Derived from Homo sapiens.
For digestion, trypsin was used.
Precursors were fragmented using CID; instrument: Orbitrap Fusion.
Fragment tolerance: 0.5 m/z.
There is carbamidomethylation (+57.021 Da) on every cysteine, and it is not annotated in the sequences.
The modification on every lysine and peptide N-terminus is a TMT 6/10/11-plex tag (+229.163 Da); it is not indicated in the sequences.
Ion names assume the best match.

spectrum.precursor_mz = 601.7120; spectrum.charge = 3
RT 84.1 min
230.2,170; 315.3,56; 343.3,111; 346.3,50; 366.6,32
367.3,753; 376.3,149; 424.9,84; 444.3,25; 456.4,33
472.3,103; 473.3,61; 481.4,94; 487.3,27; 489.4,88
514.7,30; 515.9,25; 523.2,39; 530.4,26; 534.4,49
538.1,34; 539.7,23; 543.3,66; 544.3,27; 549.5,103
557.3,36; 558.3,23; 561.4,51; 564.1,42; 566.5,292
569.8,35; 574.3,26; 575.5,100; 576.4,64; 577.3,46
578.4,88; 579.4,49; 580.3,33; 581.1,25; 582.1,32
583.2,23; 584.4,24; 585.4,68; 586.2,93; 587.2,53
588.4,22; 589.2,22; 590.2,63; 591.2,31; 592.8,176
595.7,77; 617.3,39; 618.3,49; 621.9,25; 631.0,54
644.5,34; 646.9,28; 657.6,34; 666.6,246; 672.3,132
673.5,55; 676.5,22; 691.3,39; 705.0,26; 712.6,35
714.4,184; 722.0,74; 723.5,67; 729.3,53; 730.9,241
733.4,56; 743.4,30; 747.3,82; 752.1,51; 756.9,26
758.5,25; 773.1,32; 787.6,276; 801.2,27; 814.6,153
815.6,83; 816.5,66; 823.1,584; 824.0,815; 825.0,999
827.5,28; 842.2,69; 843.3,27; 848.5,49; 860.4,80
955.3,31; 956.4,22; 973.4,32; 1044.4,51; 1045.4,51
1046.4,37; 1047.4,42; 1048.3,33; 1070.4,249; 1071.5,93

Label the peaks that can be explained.
367.3 y2^2 | 566.5 y6^2 | 1070.4 b8 | 666.6 y8^2 | 730.9 y9^2 | 714.4 b9^2 | 376.3 y1 | 672.3 b4 | 343.3 b1 | 472.3 b2 | 481.4 y4^2 | 1071.5 b8 isotope | 424.9 y3^2 | 543.3 b3 | 848.5 y3 | 544.3 b3 isotope | 444.3 a2

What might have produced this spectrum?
{"LEAEGLIDKK": "99%"}

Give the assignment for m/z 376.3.
Ion: y1. m/z: 376.3. Corresponds to the last residue (K), charge 1+.